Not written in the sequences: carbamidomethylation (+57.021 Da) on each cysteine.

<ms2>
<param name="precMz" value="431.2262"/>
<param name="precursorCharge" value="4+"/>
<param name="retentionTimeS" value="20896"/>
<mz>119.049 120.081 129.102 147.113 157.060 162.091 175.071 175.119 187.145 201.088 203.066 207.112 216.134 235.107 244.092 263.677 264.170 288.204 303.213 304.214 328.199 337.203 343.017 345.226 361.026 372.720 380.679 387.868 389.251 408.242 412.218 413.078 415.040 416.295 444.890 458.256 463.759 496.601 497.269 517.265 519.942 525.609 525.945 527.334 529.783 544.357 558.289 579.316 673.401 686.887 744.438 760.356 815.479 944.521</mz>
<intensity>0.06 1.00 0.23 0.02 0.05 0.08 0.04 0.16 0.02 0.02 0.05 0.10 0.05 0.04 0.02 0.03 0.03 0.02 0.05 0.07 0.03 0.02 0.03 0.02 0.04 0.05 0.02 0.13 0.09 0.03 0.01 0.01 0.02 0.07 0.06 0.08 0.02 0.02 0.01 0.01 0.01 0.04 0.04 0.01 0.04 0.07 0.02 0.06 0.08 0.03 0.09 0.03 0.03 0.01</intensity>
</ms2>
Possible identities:
  FSDSKVNEAAEQIKR | 99%
Chemical formula: C73H120N22O26
Mass error: +0.7 ppm
Protein match: Succinate--CoA ligase [GDP-forming] subunit beta, mitochondrial (TRIADDRAFT_55336, B3RUL6)
Protein positions: 209-223
Measured neutral mass: 1720.876 Da
Order not shown by the fragments: S4-K5
Assignments: immonium F (120.081), y1 (175.119), a2 (207.112), y6 (744.438), y12+++ (458.256), y5 (673.401), y4 (544.357), y3 (416.295), y10++ (579.316), y2 (303.213), int SD (203.066), int SK (216.134), y6++ (372.720), y9++ (529.783), y14+++ 13C (525.945), int SD-CO (175.071), y14+++ (525.609), b2 (235.107), b7-H2O (760.356), y5-H2O++ (328.199), y7 (815.479), y12++ (686.887), y4-NH3++ (264.170), y7++ (408.242), y8-H2O++ (463.759), int NE (244.092), y5++ (337.203), y13+++ (496.601), b7-H2O++ (380.679), int EA (201.088), y8 (944.521), y4-NH3 (527.334)

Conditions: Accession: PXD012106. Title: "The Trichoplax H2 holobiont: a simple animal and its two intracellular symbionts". Taxonomy: Trichoplax sp. H2. Conditions of this sample: material: whole animals. Proteolysis: trypsin. Instrument: Q Exactive (fragmentation by HCD).